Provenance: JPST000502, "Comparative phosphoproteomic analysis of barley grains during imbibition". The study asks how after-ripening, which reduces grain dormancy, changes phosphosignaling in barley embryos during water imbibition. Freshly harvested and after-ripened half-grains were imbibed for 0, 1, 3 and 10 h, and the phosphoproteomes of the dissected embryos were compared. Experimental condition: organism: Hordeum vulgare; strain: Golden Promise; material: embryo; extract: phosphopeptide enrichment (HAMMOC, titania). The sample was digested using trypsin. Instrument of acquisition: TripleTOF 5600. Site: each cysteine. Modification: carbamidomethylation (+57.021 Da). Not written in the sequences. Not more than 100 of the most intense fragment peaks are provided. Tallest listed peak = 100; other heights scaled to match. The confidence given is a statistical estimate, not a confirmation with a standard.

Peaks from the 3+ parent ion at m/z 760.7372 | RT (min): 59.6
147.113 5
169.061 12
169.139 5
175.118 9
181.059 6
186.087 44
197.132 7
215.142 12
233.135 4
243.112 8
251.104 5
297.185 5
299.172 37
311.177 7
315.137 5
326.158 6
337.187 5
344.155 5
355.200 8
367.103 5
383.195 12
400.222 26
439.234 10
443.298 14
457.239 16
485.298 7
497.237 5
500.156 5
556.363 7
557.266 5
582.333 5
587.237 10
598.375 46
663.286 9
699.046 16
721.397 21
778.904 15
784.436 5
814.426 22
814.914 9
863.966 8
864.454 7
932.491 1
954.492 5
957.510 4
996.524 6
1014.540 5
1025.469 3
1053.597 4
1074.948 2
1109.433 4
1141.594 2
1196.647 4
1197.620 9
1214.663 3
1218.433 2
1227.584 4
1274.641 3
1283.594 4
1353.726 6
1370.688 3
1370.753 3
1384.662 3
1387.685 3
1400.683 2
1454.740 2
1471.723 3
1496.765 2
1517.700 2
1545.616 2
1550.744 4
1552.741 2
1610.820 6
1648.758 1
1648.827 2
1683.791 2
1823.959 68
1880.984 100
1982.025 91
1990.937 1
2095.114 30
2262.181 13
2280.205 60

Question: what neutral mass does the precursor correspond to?
Neutral mass: 2279.190 Da; formula: (m/z − 1.00728) × 3.

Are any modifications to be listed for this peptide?
No.

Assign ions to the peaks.
1880.984 y19
1982.025 y20
1823.959 y18
2280.205 prec
598.375 y5
186.087 b2
299.172 b3
2095.114 y21
400.222 b4
814.426 y16²⁺
721.397 y14²⁺
457.239 b5
699.046 y21³⁺
778.904 y15²⁺
169.061 b2-NH3
383.195 b4-NH3
439.234 b5-H2O
175.118 y1
1197.620 y11-NH3
863.966 y17²⁺
355.200 internal-TGPV
485.298 y4
996.524 y9-H2O
1353.726 y13-NH3
1610.820 y16-NH3
784.436 y7
1014.540 y9
1550.744 b17-NH3
1196.647 y11-H2O
1214.663 y11
1370.753 y13
1496.765 b16
932.491 y19-NH3²⁺

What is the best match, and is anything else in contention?
  GQLTGPVADAGVTVTEADLPGRR [very high, 99%]